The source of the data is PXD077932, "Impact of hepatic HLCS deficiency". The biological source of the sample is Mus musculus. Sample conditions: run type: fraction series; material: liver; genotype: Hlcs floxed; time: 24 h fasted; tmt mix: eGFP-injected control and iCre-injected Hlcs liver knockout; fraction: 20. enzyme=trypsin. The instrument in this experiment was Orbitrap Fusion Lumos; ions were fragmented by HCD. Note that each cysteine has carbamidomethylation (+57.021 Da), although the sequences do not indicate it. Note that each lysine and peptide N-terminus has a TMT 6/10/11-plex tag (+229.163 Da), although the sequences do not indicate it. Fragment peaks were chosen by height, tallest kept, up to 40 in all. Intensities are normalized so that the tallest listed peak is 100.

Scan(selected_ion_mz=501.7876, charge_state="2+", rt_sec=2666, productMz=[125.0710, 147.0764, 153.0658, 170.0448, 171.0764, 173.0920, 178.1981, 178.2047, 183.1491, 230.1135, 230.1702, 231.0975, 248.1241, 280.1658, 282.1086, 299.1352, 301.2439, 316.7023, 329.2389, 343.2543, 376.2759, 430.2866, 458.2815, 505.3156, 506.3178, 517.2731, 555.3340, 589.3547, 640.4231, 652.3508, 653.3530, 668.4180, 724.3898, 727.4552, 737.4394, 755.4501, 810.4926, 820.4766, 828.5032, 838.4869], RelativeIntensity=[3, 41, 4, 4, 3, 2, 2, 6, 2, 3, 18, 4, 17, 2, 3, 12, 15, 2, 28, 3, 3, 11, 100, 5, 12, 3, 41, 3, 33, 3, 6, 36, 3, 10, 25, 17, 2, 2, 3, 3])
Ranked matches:
* VEPLSTQ (99%)
PTMs: only the fixed ones | Elemental formula: C41[13C]4H76N9[15N]O15 | Calculated mass: 1001.5596 Da | Mass error: +1.0 ppm | Observed mass: 1001.561 Da
Ion assignments:
- 147.0764: y1
- 230.1135: y2-H2O
- 230.1702: whole tag
- 231.0975: y2-NH3
- 248.1241: y2
- 301.2439: a1
- 329.2389: b1
- 430.2866: a2
- 458.2815: b2
- 555.3340: b3
- 640.4231: a4
- 668.4180: b4
- 727.4552: a5
- 737.4394: b5-H2O
- 755.4501: b5
- 838.4869: b6-H2O